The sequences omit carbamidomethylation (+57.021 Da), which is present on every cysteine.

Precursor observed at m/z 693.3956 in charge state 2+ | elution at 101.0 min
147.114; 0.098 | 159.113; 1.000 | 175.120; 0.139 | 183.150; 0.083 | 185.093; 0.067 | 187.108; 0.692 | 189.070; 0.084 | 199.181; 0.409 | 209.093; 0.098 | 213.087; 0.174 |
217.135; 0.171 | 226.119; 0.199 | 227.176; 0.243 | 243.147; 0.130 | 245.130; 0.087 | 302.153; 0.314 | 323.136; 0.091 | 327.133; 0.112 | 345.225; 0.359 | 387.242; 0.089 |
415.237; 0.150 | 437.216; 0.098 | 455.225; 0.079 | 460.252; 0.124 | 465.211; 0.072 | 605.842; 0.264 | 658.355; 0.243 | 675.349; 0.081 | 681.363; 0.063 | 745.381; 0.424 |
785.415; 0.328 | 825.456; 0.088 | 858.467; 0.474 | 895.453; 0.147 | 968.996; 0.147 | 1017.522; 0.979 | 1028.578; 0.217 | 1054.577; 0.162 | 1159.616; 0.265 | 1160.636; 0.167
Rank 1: IIMGILSPTN[+0.9840]GIR
Chance of being right: 99%
Modifications: deamidation on N10 | Elemental formula: C61H108N16O18S | Error: +1.3 ppm | Explained intensity: 37% | Bond coverage: 9 of 12 | Residues the ladder does not order: P8-T9, G11-I12
Ions assigned:
175.12 y1+
199.18 a2+
227.18 b2+
302.15 int(IMG)
345.23 y3+
387.24 a4+
415.24 b4+
460.25 y4+
658.36 y6+
745.38 y7+
858.47 y8+
1028.58 y10+
1159.62 y11+

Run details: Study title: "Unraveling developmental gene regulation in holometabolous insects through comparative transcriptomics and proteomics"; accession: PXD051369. The biological material was derived from Bombyx mori. Sample conditions: material: whole animal; time: pupa, day 3 post-pupation; stage: pupa. Peptides were produced with trypsin as the protease. For these measurements the instrument was Orbitrap Exploris 480 and fragmentation was done by HCD.